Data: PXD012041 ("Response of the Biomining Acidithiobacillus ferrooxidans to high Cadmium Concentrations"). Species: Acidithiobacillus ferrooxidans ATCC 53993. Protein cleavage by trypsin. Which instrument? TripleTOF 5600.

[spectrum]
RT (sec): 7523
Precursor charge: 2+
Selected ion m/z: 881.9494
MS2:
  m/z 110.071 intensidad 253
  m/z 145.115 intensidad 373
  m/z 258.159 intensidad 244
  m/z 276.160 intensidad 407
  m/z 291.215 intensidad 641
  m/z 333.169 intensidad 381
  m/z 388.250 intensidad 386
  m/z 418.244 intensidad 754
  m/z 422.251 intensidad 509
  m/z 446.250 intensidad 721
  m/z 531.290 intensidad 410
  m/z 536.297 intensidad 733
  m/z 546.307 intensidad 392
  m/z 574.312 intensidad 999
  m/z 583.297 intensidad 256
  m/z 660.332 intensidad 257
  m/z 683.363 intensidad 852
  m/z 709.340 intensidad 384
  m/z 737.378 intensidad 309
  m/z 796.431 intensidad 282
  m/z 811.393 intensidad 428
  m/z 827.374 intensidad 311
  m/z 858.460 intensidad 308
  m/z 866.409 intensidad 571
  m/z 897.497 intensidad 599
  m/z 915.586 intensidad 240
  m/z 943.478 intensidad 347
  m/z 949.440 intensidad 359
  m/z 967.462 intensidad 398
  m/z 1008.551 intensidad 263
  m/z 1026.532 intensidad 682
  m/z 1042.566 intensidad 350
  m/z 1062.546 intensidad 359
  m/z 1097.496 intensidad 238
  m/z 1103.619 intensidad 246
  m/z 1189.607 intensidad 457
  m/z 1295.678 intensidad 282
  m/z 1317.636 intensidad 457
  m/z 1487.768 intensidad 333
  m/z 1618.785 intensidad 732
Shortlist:
#1 [iTRAQ4plex]-MGIQYETLFNMK[iTRAQ4plex] (confident)
Modified residues: an iTRAQ 4-plex tag on the N-terminus and an iTRAQ 4-plex tag on K12
Formula: C74[13C]6H127N17[15N]2O21S2
Calculated monoisotopic mass: 1761.9037 Da
Matched intensity: 51%
Cleavages seen: 11 of 11
Measured neutral mass: 1761.884 Da
Matched peaks: 291.215 y1+; 422.251 y2+; 536.297 y3+; 683.363 y4+; 897.497 y6+; 1026.532 y7+; 1189.607 y8+; 1487.768 y11+; 333.169 b2+; 446.250 b3+; 574.312 b4+; 737.378 b5+; 866.409 b6+; 967.462 b7+; 949.440 b7-H2O+; 1062.546 b8-H2O+